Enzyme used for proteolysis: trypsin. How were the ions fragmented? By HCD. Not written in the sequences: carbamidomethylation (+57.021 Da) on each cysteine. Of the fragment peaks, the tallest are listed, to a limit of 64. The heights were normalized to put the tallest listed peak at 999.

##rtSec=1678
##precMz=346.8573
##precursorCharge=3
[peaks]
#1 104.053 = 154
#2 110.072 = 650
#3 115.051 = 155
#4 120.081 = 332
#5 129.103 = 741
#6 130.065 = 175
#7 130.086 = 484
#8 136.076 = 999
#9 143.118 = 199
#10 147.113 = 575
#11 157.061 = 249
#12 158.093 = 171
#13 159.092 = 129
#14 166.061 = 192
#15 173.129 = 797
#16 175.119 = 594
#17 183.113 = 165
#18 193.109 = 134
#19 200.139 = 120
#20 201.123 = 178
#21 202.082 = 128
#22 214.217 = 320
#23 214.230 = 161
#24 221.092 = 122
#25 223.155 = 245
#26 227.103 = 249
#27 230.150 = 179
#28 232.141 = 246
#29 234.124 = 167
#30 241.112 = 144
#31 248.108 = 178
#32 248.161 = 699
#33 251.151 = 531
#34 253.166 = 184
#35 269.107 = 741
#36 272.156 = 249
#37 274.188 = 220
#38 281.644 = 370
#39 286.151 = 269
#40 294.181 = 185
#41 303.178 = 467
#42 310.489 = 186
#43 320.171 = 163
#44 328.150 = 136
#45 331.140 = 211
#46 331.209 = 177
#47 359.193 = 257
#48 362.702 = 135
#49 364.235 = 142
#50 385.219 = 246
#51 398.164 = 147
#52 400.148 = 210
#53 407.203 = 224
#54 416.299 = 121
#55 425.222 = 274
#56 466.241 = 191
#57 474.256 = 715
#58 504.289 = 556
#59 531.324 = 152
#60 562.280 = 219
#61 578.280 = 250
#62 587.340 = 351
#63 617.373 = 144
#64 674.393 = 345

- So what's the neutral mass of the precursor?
  1037.550 Da = 3 × (m/z − 1.00728).

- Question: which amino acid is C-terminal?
  Lysine [K].

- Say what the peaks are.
  147.113 = y1 +K, 248.161 = y2 +T, 474.256 = y4 +PE, 587.340 = y5 +L, 362.702 = y6++ +H, 202.082 = b2 +SN, 129.103 = y1-H2O, 130.086 = y1-NH3, 230.150 = y2-H2O, 359.193 = y3-H2O, 328.150 = internal-PET, 364.235 = internal-LHL, 110.072 = immonium H

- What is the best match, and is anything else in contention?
    SNLHLPETK, probability 99%